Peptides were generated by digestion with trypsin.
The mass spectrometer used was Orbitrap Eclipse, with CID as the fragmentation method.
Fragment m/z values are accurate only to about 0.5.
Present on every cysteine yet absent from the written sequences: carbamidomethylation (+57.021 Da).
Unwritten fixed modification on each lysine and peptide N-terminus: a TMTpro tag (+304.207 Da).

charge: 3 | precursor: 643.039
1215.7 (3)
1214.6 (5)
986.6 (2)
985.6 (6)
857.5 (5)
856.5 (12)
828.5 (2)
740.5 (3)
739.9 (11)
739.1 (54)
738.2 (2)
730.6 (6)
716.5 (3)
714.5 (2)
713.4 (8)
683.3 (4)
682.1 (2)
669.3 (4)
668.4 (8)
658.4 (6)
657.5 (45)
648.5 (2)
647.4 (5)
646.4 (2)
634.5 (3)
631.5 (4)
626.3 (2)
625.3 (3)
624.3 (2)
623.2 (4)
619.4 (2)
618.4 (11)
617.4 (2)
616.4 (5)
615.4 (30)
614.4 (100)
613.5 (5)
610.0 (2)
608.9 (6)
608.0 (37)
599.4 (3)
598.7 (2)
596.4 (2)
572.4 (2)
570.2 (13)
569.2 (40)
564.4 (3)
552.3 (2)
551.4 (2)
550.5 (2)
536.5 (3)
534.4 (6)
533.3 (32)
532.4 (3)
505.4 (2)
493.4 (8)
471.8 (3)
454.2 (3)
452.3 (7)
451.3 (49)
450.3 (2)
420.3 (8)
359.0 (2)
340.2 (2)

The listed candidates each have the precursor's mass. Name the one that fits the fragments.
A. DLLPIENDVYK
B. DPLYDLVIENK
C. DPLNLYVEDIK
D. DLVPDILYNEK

A

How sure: 99%
Peak labels: b1 = 420.3; y1 = 451.3; y1 isotope = 452.3; y5++ = 471.8; b6++ = 493.4; b2 = 533.3; b2 isotope = 534.4; y6++ = 536.5; b7++ = 550.5; b8++ = 608.0; y2 = 614.4; y2 isotope = 615.4; a3 = 618.4; b3 = 646.4; b9++ = 657.5; y3 = 713.4; y3 isotope = 714.5; b10++ = 739.1; y4 = 828.5; b5 = 856.5; b5 isotope = 857.5; b6 = 985.6; b6 isotope = 986.6; b8 = 1214.6; b8 isotope = 1215.7